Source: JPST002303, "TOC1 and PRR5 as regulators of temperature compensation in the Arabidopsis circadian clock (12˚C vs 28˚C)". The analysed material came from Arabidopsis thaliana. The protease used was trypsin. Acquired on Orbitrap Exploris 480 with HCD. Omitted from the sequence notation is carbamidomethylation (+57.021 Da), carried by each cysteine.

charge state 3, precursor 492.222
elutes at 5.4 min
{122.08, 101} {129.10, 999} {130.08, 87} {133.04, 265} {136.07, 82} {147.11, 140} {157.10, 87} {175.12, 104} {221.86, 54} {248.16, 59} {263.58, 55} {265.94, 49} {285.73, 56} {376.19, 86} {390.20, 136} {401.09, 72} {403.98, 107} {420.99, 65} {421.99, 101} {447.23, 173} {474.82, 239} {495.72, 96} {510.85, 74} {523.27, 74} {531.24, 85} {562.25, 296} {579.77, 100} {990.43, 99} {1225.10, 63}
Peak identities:
147.11 → y1 +K
248.16 → y2 +T
523.27 → y5 +STS
990.43 → y9
495.72 → y9^2+
531.24 → y10^2+ +A
579.77 → y11^2+ +P
157.10 → b2 +GV
130.08 → y1-17
129.10 → a2
133.04 → immonium C(cam)
Possible sequences:
1. GVCPAHNTDSTSTK	99%
Bond coverage: 7 of 13; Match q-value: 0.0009